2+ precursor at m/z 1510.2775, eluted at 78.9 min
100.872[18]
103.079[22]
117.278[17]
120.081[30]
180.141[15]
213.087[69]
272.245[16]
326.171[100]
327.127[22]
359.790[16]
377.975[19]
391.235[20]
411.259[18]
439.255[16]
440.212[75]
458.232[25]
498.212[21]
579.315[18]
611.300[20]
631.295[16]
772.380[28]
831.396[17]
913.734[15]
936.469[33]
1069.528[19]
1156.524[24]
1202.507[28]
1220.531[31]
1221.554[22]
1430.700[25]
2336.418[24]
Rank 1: ENTLMFM[Oxidation]HLSPILLLSLNPDIITGFSS, 0.65; or ENTLM[Oxidation]FMHLSPILLLSLNPDIITGFSS, 0.25
Peaks accounted for under the best match: y5 (498.212), y6 (611.300), y9 (936.469), b4 (458.232), b10 (1220.531), b12 (1430.700), b13(2+) (772.380), b3-18 (327.127), b4-18 (440.212), internal PDI (326.171), internal LSPI (411.259), internal PDII (439.255), imm. F (120.081)

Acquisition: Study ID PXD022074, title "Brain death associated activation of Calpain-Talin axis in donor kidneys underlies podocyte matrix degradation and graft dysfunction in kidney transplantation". The origin of the sample is Homo sapiens. Proteins were cut into peptides with trypsin. Instrument | Q Exactive HF.